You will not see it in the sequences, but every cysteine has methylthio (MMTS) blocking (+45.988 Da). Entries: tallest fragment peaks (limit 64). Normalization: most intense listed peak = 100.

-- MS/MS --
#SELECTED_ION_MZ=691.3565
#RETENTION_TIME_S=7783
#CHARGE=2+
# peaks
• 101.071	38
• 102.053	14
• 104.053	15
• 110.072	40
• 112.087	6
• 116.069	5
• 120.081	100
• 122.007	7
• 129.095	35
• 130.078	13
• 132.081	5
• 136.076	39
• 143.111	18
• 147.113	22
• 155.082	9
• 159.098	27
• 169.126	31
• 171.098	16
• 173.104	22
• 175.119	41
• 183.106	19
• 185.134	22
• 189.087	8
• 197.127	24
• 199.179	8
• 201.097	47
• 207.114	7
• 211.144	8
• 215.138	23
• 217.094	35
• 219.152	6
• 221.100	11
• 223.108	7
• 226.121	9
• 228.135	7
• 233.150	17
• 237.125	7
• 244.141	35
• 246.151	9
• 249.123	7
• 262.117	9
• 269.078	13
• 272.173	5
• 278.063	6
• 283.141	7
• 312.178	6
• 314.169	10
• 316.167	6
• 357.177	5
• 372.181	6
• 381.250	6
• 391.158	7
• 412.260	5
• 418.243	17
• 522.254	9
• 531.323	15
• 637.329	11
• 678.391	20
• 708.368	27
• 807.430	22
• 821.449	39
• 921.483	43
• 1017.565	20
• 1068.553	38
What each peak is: 120.081 [imm. F] | 921.483 [y8] | 175.119 [y1] | 1068.553 [y9] | 807.430 [y7] | 678.391 [y6] | 418.243 [y4] | 531.323 [y5] | 314.169 [b3] | 246.151 [y2] | 391.158 [internal FNE] | 112.087 [imm. R-NH3]
Top hit: EALFNEFITAAR (very strong)
Elemental formula: C63H96N16O19 | Neutral mass: 1380.698 Da | Order taken from the database: E1-L3, T9-A10

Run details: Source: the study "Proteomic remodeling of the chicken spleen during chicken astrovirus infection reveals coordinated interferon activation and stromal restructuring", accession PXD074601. Material from Gallus gallus was analysed. Digest: trypsin. Measurements were performed with Q Exactive as the instrument.